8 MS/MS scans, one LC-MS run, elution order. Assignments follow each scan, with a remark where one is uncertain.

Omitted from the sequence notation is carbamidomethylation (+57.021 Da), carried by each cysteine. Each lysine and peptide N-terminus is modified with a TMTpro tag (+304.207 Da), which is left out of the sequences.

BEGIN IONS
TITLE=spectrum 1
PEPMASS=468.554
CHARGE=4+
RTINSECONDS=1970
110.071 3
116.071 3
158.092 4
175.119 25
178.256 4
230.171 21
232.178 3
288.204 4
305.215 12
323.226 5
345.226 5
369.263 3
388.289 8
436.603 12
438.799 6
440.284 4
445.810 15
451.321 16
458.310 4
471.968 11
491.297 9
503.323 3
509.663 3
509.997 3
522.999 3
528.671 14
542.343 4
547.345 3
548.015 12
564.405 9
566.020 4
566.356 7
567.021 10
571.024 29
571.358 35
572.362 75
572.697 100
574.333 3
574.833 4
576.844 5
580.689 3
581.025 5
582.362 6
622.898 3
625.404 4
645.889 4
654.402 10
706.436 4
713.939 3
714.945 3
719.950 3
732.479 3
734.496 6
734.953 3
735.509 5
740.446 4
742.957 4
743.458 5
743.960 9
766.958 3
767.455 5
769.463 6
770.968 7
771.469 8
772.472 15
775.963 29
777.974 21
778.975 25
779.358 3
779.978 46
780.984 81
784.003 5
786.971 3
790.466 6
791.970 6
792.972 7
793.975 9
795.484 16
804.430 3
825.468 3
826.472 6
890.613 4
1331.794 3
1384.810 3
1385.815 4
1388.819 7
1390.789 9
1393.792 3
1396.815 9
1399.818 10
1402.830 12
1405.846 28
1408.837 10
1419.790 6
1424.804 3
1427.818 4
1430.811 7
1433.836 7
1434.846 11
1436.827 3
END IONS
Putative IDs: {"KEDKLGIR": "90%"}
Modified residues: only the fixed ones | Formula: C65[13C]21H150N16[15N]6O22 | From protein: Short-chain specific acyl-CoA dehydrogenase, mitochondrial (Acads, Q07417)
What each peak is: y1 175.119 | y2 288.204 | y3 345.226 | y4 458.310 | y5 890.613 | y5²⁺ 445.810 | y6²⁺ 503.323 | b1²⁺ 369.263 | b3²⁺ 491.297 | b4³⁺ 471.968 | b5³⁺ 509.663 | b6³⁺ 528.671 | y1-NH3 158.092 | whole tag 305.215 | b5³⁺ isotope 509.997

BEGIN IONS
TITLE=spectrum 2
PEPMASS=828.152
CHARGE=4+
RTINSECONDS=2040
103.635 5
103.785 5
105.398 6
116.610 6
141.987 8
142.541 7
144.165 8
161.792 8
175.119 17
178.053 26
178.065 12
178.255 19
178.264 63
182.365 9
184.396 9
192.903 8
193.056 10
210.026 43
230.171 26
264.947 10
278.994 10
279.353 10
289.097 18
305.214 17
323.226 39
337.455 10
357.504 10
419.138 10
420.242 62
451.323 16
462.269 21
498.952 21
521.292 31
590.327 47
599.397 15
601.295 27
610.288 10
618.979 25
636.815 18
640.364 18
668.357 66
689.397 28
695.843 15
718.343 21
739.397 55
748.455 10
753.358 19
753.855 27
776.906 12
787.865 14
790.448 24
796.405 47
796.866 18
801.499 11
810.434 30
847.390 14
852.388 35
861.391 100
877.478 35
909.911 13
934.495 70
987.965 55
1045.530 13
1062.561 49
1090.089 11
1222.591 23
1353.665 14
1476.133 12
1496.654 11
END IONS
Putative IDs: {"SQASCSLQHSDSEPVGICQGSTVQSSLR": "99%"}
Modified residues: only the fixed ones | Formula: C127[13C]7H222N40[15N]2O51S2 | From protein: Fetuin-B (Fetub, Q9QXC1)
What each peak is: y1 175.119 | y4 462.269 | y5 590.327 | y6 689.397 | y7 790.448 | y8 877.478 | y9 934.495 | y10 1062.561 | y11 1222.591 | b10²⁺ 695.843 | b11²⁺ 753.358 | b12²⁺ 796.866 | b13²⁺ 861.391 | b14²⁺ 909.911 | b16²⁺ 987.965 | y10-NH3 1045.530 | b12-H2O²⁺ 787.865 | b13-H2O²⁺ 852.388 | whole tag 305.214 | b11²⁺ isotope 753.855

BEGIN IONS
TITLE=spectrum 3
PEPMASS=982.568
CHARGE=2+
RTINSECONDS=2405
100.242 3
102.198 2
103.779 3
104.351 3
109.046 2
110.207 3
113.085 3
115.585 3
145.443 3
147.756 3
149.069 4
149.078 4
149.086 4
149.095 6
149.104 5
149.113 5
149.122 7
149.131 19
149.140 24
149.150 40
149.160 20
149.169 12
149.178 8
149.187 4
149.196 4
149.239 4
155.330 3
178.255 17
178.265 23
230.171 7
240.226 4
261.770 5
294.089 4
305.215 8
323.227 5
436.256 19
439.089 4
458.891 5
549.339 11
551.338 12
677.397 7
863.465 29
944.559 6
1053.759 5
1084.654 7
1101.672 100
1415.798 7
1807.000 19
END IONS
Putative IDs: {"MLQADPNKVSPR": "90%"}
Modified residues: only the fixed ones | Formula: C73[13C]14H148N20[15N]4O24S | From protein: RNA-splicing ligase RtcB homolog (Rtcb, Q99LF4)
What each peak is: y7 1101.672 | y7²⁺ 551.338 | y10 1415.798 | b1 436.256 | b2 549.339 | b3 677.397 | b5 863.465 | y7-NH3 1084.654 | whole tag 305.215

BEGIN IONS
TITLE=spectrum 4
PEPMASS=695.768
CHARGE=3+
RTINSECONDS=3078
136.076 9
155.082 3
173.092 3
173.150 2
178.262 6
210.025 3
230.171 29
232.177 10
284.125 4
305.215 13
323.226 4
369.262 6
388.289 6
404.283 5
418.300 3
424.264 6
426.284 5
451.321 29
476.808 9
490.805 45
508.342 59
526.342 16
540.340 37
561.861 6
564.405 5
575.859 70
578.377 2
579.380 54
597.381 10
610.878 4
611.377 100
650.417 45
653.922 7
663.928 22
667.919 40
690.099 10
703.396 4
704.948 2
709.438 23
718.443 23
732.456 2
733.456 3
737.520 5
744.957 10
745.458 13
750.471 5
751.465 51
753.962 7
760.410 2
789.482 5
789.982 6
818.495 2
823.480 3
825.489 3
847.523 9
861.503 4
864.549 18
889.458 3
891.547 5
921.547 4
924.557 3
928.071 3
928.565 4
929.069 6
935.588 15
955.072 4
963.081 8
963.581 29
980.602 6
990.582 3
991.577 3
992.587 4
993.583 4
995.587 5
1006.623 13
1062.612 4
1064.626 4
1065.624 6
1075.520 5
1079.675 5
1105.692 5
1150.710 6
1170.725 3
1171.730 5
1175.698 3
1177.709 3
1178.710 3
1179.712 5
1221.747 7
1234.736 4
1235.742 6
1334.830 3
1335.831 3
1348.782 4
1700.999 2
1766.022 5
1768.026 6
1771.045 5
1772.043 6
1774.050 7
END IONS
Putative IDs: {"AKAEAALATAQK": "70%"}
What each peak is: y1 451.321 | y2 579.380 | y3 650.417 | y4 751.465 | y6 935.588 | y7 1006.623 | b5 1079.675 | b5²⁺ 540.340 | b6 1150.710 | b6²⁺ 575.859 | b8 1334.830 | b8²⁺ 667.919 | b9²⁺ 718.443 | b10²⁺ 753.962 | y4-H2O 733.456 | b9-H2O²⁺ 709.438 | b10-H2O²⁺ 744.957 | precursor-NH3³⁺ 690.099 | internal-AT-H2O 155.082 | internal-AT 173.092 | whole tag 305.215 | b10-H2O²⁺ isotope 745.458 | b8 isotope 1335.831

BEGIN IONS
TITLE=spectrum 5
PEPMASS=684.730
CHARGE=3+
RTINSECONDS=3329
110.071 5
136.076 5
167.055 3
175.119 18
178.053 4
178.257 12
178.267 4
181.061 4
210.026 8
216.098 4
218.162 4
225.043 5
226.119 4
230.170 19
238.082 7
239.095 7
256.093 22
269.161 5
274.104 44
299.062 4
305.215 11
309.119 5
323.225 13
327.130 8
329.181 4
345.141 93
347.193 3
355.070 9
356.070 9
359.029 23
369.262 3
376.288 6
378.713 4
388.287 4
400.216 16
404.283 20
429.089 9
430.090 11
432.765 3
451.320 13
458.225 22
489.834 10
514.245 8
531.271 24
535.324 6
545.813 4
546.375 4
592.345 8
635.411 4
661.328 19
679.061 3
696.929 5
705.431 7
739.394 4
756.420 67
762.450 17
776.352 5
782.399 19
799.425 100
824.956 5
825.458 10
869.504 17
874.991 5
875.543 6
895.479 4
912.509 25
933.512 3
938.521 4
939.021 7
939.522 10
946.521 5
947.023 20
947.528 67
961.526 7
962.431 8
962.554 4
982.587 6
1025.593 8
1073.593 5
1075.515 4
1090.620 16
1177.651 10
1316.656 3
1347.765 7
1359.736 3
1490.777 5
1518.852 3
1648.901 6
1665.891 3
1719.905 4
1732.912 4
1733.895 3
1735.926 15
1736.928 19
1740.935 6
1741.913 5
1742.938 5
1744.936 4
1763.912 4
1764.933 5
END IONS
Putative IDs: {"VMGLGLSPEEKQR": "90%"}
Modified residues: only the fixed ones | Formula: C77[13C]14H156N20[15N]4O26S | From protein: Apoptosis-inducing factor 1, mitochondrial (Aifm1, Q9Z0X1)
What each peak is: y1 175.119 | y4²⁺ 432.765 | y6 1090.620 | y6²⁺ 545.813 | y7 1177.651 | y9 1347.765 | y12 1648.901 | y12²⁺ 824.956 | b1 404.283 | b2 535.324 | b3 592.345 | b4 705.431 | b5 762.450 | b6 875.543 | y6-NH3 1073.593 | a1 376.288 | precursor-NH3³⁺ 679.061 | whole tag 305.215 | y12²⁺ isotope 825.458

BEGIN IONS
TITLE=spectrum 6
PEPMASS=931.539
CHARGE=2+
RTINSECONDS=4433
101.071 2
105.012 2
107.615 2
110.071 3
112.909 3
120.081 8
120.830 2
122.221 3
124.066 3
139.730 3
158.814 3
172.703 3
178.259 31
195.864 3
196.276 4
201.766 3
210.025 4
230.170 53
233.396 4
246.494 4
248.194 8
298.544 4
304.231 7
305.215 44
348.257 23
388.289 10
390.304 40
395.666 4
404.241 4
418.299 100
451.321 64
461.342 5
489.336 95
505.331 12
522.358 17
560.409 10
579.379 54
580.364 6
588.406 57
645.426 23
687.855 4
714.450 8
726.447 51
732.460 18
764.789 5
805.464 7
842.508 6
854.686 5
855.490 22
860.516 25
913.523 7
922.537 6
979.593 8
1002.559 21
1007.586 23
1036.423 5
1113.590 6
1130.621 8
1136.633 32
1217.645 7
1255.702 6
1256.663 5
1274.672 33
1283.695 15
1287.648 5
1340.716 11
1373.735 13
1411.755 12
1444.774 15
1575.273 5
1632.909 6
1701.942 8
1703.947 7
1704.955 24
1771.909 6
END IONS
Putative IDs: {"LAVGSQFEFGAK": "99%"}
Modified residues: only the fixed ones | Formula: C74[13C]14H138N16[15N]4O23 | From protein: Complement factor H (Cfh, P06909)
What each peak is: y1 451.321 | y2 522.358 | y3 579.379 | y4 726.447 | y5 855.490 | y6 1002.559 | y7 1130.621 | y8 1217.645 | y9 1274.672 | y10 1373.735 | y11 1444.774 | b1 418.299 | b2 489.336 | b3 588.406 | b4 645.426 | b5 732.460 | b6 860.516 | b7 1007.586 | b8 1136.633 | b9 1283.695 | b10 1340.716 | b11 1411.755 | y2-NH3 505.331 | y7-NH3 1113.590 | y9-H2O 1256.663 | b5-H2O 714.450 | b6-H2O 842.508 | a1 390.304 | a2 461.342 | a3 560.409 | a7 979.593 | a9 1255.702 | precursor-H2O²⁺ 922.537 | Q immonium 101.071 | F immonium 120.081 | whole tag 305.215

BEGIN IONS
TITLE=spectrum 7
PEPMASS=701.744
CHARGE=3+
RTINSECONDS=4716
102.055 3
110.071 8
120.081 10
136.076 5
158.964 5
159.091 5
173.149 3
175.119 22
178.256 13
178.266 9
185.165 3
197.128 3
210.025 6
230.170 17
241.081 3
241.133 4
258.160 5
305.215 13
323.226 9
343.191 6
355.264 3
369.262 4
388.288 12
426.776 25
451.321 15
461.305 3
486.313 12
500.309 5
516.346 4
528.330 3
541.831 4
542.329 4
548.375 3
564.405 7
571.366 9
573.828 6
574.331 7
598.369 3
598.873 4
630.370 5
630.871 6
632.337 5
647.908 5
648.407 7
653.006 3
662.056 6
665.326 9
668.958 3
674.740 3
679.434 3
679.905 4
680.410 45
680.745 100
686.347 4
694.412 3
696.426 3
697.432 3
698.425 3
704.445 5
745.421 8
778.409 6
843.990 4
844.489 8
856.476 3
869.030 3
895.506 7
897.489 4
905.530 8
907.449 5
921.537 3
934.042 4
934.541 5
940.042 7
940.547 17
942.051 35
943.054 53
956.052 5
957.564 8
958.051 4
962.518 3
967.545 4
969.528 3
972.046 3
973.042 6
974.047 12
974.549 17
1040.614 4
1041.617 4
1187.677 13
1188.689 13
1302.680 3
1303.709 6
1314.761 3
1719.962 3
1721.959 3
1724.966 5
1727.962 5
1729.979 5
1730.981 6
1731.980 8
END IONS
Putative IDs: {"KDFM[Oxidation]IVLTNLER": "99%"}
Modified residues: oxidation on M4 | Formula: C82[13C]14H161N19[15N]4O26S | From protein: Laminin subunit alpha-2 (Lama2, Q60675)
What each peak is: y1 175.119 | y5 632.337 | y6 745.421 | y7 844.489 | b1²⁺ 369.262 | b2²⁺ 426.776 | b3²⁺ 500.309 | b4²⁺ 573.828 | b5²⁺ 630.370 | b6²⁺ 679.905 | b9²⁺ 843.990 | y8-NH3 940.547 | y9-CH4SO 1040.614 | y10-CH4SO 1187.677 | b11-H2O²⁺ 956.052 | precursor-CH4SO³⁺ 680.410 | E immonium 102.055 | F immonium 120.081 | whole tag 305.215 | b4²⁺ isotope 574.331 | b5²⁺ isotope 630.871 | precursor-CH4SO³⁺ isotope 680.745 | y9-CH4SO isotope 1041.617 | y10-CH4SO isotope 1188.689

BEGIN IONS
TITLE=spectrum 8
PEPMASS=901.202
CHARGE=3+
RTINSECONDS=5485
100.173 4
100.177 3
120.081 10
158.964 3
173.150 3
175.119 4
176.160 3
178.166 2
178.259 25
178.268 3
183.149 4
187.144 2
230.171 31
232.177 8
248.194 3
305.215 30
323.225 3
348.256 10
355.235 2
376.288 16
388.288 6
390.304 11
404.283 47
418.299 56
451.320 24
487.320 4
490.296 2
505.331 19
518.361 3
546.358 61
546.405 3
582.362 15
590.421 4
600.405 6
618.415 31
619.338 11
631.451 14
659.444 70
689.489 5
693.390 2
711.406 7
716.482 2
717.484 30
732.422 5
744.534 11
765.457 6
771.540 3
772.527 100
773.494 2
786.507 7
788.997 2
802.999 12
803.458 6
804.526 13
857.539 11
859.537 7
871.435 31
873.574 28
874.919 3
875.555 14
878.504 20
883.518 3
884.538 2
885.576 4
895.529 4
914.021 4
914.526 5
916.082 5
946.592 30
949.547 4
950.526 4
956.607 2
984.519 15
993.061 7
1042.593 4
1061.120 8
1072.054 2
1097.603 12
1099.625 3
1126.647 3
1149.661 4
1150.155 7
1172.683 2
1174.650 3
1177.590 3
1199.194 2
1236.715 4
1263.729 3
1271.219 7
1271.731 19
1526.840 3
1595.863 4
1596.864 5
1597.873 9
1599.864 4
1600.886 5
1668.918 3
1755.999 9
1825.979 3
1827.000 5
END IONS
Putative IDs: {"VTLVSAAPEKLICEMK": "99%"}
Modified residues: only the fixed ones | Formula: C102[13C]21H212N22[15N]6O33S2 | From protein: Acyl-coenzyme A thioesterase 13 (Acot13, Q9CQR4)
What each peak is: y1 451.320 | y2 582.362 | y3 711.406 | y4 871.435 | y5 984.519 | y6 1097.603 | y7²⁺ 765.457 | y9 1755.999 | y9²⁺ 878.504 | y10²⁺ 914.021 | y11²⁺ 949.547 | y12²⁺ 993.061 | y13²⁺ 1042.593 | y15²⁺ 1149.661 | b1 404.283 | b2 505.331 | b3 618.415 | b4 717.484 | b6 875.555 | b7 946.592 | b9 1172.683 | b10²⁺ 802.999 | b11²⁺ 859.537 | b12²⁺ 916.082 | y3-H2O 693.390 | b2-H2O 487.320 | b3-H2O 600.405 | b5-H2O 786.507 | b6-H2O 857.539 | a1 376.288 | a3 590.421 | a4 689.489 | precursor-NH3³⁺ 895.529 | internal-PEKLI 885.576 | whole tag 305.215 | y10²⁺ isotope 914.526 | y15²⁺ isotope 1150.155

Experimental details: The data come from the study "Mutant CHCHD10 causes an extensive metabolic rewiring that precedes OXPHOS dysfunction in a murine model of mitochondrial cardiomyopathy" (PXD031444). Sample: Mus musculus. Experimental condition: material: heart. Proteins were cut into peptides with trypsin. Instrument: Orbitrap Fusion Lumos; fragmentation: HCD.